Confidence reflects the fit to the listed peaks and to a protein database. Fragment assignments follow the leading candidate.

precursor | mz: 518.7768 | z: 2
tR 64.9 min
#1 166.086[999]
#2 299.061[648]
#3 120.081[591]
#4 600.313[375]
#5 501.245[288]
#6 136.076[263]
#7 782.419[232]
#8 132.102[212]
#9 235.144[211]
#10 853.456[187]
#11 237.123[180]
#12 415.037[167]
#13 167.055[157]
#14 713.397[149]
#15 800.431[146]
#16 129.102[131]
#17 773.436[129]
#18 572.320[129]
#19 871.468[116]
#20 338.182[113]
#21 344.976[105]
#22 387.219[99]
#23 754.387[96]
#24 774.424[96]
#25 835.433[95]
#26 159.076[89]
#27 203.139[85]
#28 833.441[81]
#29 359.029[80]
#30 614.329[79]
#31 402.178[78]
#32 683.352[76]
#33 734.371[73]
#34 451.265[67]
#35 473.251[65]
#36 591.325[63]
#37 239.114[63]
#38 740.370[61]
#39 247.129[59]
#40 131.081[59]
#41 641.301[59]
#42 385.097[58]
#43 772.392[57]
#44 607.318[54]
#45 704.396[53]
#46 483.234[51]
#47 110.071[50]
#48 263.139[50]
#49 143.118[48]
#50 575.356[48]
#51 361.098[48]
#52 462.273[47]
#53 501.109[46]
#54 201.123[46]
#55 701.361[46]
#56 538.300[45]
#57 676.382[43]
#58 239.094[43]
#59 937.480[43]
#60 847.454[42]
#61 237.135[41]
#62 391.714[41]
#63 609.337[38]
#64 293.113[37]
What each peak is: y(1) +F 166.086 | y(2) +A 237.123 | y(8) 937.480 | b(2) +VY 263.139 | b(4) +TH 501.245 | b(5) +V 600.313 | b(6) +L 713.397 | b(7) +S 800.431 | b(8) +A 871.468 | b(4)-H2O 483.234 | b(7)-H2O 782.419 | b(7)-H2O++ 391.714 | b(8)-H2O 853.456 | a(2) 235.144 | a(4) 473.251 | a(5) 572.320 | internal-SA-CO 131.081 | internal-SA 159.076 | internal-LS 201.123 | internal-HV 237.135 | internal-TH 239.114 | internal-THV 338.182 | internal-YTH 402.178 | internal-THVL 451.265 | H immonium 110.071 | F immonium 120.081 | Y immonium 136.076
Plausible peptides:
* VYTHVLSAF 99%
Modifications: none | Formula: C50H73N11O13 | Monoisotopic mass: 1035.5389 Da | Precursor mass error: +0.1 ppm | Matched intensity: 58% | Backbone bonds with an ion: 7 of 8 | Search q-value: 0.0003 | Species: Homo sapiens | Measured neutral mass: 1035.539 Da | Order not fixed by the main ion series: T3-H4
Likely interfering peptide: GLKYIEEAI/2 at m/z 518.29, with y(1) 132.102 | y(2) 203.139 | b(4) 462.273 | b(5) 575.356 | b(6) 704.396 | b(7) 833.441

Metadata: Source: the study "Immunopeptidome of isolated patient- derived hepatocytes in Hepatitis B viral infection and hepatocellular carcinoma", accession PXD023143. Species of origin: Homo sapiens. Sample conditions: extract: HLA-I bound peptides (immunoprecipitation). The workflow contained no protease digestion step. The peptide ions were fragmented by HCD; the mass spectrometer was Orbitrap Fusion Lumos.